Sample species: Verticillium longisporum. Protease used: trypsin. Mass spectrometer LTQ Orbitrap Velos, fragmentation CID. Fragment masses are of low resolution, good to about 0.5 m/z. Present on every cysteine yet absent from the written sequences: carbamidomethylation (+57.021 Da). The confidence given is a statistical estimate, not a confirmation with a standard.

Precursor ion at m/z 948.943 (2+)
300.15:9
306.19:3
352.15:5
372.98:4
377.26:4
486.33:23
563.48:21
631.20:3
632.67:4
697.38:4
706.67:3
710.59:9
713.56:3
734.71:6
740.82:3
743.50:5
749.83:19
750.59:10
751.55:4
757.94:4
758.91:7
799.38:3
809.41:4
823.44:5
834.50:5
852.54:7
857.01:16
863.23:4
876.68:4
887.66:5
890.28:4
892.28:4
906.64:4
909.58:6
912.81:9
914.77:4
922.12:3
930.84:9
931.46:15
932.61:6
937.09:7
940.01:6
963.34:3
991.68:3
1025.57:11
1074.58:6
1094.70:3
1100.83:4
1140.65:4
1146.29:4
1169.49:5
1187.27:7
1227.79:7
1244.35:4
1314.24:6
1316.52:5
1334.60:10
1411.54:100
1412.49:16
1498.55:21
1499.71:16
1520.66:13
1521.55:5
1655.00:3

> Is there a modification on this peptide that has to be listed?
Negative.

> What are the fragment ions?
306.19 is y2; 377.26 is y3; 563.48 is y4; 710.59 is y5; 823.44 is y6; 1025.57 is y8; 1140.65 is y9; 1411.54 is y12; 1498.55 is y13; 749.83 is y13++; 799.38 is y14++; 857.01 is y15++; 300.15 is b3; 486.33 is b5; 1074.58 is b11; 1334.60 is b13; 1520.66 is b14; 1169.49 is b12-H2O; 1316.52 is b13-H2O; 931.46 is a10; 940.01 is parent-H2O++; 1412.49 is y12 13C; 1499.71 is y13 13C; 1521.55 is b14 13C

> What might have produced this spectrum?
* AIDVSPSSDSDLFWAMR	0.99

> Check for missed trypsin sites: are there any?
No missed sites.

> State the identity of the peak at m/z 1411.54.
Peak at m/z 1411.54, assigned y12: the last 12 residues (PSSDSDLFWAMR), charge 1+.